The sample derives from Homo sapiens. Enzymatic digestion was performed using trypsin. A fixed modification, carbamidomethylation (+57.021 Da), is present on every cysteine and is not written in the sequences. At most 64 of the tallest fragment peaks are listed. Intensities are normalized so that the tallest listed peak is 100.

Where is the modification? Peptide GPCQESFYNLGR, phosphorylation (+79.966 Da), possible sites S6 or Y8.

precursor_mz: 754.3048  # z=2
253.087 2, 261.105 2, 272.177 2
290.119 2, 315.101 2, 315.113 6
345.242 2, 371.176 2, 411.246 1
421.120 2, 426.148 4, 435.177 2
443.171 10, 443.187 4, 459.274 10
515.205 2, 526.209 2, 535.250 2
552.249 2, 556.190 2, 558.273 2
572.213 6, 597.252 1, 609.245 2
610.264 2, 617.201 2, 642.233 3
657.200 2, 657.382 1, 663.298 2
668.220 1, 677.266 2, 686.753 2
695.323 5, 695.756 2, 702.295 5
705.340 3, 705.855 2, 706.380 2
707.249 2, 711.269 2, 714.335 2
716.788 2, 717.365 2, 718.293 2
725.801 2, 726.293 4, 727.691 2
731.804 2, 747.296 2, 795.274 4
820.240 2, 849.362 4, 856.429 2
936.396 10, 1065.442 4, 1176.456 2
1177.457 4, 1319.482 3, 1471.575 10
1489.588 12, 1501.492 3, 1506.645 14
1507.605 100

A fit to y5 at 702.295 and y6 at 849.362 is obtained with Y8 and not with S6. Y8 is the site: GPCQESFY[Phospho]NLGR.

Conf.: confident
Assignments: precursor 1507.605; y7 936.396; b4 443.171; y4 459.274; b5 572.213; b3 315.113; y5 702.295; b4-17 426.148; y8 1065.442; y6 849.362; y11^2+ 725.801; y9-17 1176.456; y11-18^2+ 716.788; y10^2+ 677.266; y9^2+ 597.252